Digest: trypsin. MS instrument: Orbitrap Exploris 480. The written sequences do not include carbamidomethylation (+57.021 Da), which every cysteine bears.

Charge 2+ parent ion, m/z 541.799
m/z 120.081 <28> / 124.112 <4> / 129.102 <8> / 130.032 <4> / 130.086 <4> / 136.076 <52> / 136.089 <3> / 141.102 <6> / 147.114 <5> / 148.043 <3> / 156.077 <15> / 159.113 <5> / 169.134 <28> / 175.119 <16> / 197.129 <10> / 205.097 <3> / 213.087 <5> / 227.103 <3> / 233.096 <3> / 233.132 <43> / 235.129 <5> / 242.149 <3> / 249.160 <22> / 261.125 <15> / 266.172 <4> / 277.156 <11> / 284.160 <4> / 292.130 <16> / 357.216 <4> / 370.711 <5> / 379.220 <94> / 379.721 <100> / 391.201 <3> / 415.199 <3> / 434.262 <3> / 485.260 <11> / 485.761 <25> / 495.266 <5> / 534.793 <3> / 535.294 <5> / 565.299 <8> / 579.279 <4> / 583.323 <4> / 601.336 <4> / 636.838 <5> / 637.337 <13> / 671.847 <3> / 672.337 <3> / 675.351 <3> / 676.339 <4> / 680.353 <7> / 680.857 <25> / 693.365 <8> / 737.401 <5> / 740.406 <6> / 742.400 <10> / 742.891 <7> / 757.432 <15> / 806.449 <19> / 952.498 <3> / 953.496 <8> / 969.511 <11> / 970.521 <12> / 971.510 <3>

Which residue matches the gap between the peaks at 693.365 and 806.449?
gap=113.084; residue=leucine or isoleucine (L/I); residue mass=113.084

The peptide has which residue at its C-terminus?
The residue is lysine (K).

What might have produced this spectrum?
LYLQMSSLK - confident

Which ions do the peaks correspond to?
y1-H2O+ at 129.10 | y1-NH3+ at 130.09 | immonium Y at 136.08 | y1+ at 147.11 | a2+ at 249.16 | b2+ at 277.16 | y4+ at 434.26 | y8++ at 485.26 | y5+ at 565.30 | y6-H2O+ at 675.35 | y6-NH3+ at 676.34 | y6+ at 693.37 | y7+ at 806.45 | y8+ at 969.51 | y8+ isotope at 970.52